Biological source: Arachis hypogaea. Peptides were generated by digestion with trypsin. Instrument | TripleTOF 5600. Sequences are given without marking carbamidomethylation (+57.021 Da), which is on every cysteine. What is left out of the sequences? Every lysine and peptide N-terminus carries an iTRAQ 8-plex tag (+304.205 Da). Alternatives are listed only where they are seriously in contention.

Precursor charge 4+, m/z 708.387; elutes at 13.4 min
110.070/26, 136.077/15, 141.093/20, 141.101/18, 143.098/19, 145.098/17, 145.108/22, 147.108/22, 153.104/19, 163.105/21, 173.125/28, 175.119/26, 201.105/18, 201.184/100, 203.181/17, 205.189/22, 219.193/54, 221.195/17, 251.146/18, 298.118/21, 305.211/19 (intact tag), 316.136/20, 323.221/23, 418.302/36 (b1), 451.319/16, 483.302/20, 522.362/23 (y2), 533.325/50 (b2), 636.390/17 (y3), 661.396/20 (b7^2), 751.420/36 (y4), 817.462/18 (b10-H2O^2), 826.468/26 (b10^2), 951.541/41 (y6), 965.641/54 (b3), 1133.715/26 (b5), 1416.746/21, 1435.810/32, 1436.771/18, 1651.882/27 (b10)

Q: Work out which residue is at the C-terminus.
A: A = alanine.

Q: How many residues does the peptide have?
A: Length: 18 residues.

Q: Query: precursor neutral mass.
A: Take the m/z, subtract 1.00728, multiply what remains by 4, and you get 2829.519 Da.

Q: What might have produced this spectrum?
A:
* LDKPASTDSQPMSIDNKA (0.99)

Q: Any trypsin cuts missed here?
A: Yes; the enzyme missed 1, after K17.

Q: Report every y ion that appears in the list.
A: y2, y3, y4 and y6.